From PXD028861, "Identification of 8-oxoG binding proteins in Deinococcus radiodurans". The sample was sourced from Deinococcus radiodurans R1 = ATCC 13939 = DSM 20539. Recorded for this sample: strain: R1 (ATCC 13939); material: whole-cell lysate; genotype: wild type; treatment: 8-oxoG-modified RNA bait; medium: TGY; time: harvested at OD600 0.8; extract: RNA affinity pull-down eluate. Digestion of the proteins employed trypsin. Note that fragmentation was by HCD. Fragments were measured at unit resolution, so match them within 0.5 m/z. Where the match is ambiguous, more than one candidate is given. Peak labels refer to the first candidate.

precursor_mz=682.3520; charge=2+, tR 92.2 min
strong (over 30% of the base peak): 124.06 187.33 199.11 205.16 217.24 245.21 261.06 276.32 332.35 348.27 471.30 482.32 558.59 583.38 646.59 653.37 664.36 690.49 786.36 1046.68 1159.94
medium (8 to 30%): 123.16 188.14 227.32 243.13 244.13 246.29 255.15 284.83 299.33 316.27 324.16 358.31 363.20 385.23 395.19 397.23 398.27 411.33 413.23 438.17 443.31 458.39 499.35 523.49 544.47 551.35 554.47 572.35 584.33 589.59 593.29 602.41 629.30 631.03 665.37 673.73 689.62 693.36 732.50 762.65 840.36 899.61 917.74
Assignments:
205.16	b2
243.13	y2-H2O
261.06	y2
332.35	y3
544.47	b5-H2O
558.59	y5
673.73	precursor-H2O++
689.62	y6
899.61	y8-H2O
917.74	y8
1046.68	y9
1159.94	y10
Best match: GM[+15.9949]IEDLMLLANK
Confidence: 0.99
Other candidates: nothing close
PTMs: oxidation on M2
Formula: C58H102N14O19S2
Intensity explained: 23%
Bonds covered: 7 of 11
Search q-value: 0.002